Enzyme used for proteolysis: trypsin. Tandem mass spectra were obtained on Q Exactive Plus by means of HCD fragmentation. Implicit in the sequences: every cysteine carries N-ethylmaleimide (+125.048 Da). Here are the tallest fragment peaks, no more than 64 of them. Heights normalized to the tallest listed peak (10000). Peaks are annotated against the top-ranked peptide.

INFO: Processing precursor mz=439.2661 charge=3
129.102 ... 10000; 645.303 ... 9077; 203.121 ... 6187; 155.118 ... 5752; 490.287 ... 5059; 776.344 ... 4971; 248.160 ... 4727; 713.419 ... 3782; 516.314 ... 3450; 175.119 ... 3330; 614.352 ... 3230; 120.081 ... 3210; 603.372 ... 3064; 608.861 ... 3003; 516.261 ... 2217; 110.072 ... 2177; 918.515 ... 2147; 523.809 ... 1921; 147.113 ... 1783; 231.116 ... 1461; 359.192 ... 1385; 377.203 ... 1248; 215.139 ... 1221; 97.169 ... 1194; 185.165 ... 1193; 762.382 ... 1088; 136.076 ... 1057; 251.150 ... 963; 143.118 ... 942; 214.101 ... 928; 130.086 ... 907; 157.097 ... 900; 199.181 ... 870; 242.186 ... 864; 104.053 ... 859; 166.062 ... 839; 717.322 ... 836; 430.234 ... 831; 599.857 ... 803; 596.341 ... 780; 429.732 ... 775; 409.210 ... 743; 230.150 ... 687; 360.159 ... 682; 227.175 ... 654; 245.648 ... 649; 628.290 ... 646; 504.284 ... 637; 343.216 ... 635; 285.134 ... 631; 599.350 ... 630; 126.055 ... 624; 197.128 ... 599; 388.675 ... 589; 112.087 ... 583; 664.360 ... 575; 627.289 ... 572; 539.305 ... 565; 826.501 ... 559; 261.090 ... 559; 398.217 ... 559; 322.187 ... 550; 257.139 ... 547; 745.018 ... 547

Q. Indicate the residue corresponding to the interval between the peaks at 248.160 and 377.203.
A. The separation is 129.043, consistent with glutamate (E) at residue mass 129.043.

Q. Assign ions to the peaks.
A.
| m/z | ion |
|---|---|
| 129.102 | a2 |
| 490.287 | y4 |
| 248.160 | y2 |
| 713.419 | b7 |
| 614.352 | b6 |
| 603.372 | y5 |
| 608.861 | y11++ |
| 918.515 | y8 |
| 523.809 | y9++ |
| 147.113 | y1 |
| 359.192 | y3-H2O |
| 377.203 | y3 |
| 130.086 | y1-NH3 |
| 157.097 | b2 |
| 199.181 | int. IL-CO |
| 242.186 | a3 |
| 599.857 | y11-H2O++ |
| 596.341 | b6-H2O |
| 230.150 | y2-H2O |
| 227.175 | int. IL |
| 245.648 | y4++ |
| 826.501 | b8 |

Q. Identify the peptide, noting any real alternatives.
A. VGLKSEVILETK
How sure: 99%

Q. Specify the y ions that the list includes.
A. y1, y2, y3, y4, y5, y8, y9 and y11.

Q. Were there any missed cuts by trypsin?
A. 1 missed, following K4.

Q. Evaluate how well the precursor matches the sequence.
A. Theory gives m/z 439.2659; the error is then +0.5 ppm.